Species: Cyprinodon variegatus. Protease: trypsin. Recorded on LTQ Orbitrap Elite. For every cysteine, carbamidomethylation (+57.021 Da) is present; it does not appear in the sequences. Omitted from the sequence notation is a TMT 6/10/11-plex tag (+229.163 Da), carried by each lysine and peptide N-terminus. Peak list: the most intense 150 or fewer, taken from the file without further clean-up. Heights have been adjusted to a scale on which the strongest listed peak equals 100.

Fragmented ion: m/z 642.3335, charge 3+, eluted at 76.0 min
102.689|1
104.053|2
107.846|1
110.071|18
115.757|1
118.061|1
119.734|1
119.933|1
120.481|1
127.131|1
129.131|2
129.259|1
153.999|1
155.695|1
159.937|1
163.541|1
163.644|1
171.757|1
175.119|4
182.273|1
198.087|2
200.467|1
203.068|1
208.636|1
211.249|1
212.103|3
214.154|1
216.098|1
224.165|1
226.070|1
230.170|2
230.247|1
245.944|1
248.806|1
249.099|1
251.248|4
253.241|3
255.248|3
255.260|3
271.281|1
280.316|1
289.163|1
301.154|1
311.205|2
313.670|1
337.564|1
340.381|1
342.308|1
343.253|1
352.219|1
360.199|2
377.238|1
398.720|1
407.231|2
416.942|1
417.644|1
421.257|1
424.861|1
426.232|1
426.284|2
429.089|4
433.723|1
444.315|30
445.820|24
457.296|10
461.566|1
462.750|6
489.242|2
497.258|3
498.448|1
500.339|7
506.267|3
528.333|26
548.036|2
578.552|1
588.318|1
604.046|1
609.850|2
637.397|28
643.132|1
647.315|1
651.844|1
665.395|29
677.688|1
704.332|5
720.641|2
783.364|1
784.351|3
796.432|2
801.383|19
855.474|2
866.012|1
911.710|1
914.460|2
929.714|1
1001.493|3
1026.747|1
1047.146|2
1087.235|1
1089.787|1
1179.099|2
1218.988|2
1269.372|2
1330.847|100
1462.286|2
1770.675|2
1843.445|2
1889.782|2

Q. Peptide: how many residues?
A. Length: 16 residues.

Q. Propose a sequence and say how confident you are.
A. LNAHMQSLPGGTEANR, 0.99

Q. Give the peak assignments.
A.
- 104.05: imm. M
- 110.07: imm. H
- 127.13: reporter
- 129.13: reporter
- 175.12: y1
- 198.09: internal GGT-H2O
- 212.10: internal PGG
- 216.10: internal GGT
- 230.17: whole tag
- 289.16: y2
- 343.25: b1
- 360.20: y3
- 398.72: b5^2
- 426.23: internal QSLP
- 457.30: b2
- 462.75: b6^2
- 489.24: y4
- 497.26: b7-H2O^2
- 500.34: a3
- 506.27: b7^2
- 528.33: b3
- 637.40: a4
- 647.32: y6
- 665.40: b4
- 704.33: y7
- 783.36: y8-H2O
- 784.35: y8-NH3
- 796.43: b5
- 801.38: y8
- 914.46: y9
- 1001.49: y10

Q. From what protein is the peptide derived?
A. Glucose-6-phosphate 1-dehydrogenase (A0A3Q2D628), residues 119 to 134.